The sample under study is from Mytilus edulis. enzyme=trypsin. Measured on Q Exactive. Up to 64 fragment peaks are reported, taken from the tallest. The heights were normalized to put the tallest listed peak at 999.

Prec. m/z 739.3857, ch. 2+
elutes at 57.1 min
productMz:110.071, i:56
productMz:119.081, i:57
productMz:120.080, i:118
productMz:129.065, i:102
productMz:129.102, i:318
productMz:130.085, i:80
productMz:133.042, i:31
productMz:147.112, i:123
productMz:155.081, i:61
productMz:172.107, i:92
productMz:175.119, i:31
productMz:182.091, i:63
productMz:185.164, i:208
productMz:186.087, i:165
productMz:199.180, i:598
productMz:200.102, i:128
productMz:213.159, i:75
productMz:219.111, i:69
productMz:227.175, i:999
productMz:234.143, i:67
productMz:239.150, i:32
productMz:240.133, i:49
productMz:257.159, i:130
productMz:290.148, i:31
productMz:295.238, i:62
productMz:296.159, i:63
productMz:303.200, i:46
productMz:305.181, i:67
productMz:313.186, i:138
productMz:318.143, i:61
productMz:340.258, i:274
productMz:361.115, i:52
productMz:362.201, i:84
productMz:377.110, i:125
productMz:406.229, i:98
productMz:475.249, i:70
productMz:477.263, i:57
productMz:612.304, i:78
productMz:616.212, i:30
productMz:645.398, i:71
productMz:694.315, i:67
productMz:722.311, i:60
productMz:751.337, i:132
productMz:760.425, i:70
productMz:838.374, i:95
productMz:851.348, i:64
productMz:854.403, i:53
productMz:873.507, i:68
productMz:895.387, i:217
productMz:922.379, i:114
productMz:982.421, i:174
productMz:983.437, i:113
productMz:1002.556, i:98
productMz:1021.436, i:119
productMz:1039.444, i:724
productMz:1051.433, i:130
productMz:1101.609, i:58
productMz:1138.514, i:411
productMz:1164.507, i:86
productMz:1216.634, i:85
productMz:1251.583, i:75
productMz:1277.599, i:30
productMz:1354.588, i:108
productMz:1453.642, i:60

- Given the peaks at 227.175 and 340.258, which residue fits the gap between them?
  Peak-to-peak difference 113.083; matches leucine or isoleucine (L/I), residue mass 113.084.

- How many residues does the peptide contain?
  16 residues long.

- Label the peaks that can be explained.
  [(147.112, "y1"), (234.143, "y2"), (305.181, "y3"), (406.229, "y4"), (477.263, "y5"), (694.315, "y7"), (751.337, "y8"), (838.374, "y9"), (895.387, "y10"), (982.421, "y11"), (1039.444, "y12"), (1138.514, "y13"), (1251.583, "y14"), (227.175, "b2"), (340.258, "b3"), (129.102, "y1-H2O"), (130.085, "y1-NH3"), (1021.436, "y12-H2O"), (199.180, "a2"), (185.164, "internal IV-CO"), (213.159, "internal IV"), (133.042, "immonium C(cam)")]

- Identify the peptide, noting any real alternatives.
  LLIVGSGSGGC[Carbamidomethyl]ATASK
Confidence in the match: confident, 99%
Also possible: none close

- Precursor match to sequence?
  Compared with the calculated m/z (739.3876), the error amounts to -2.6 ppm.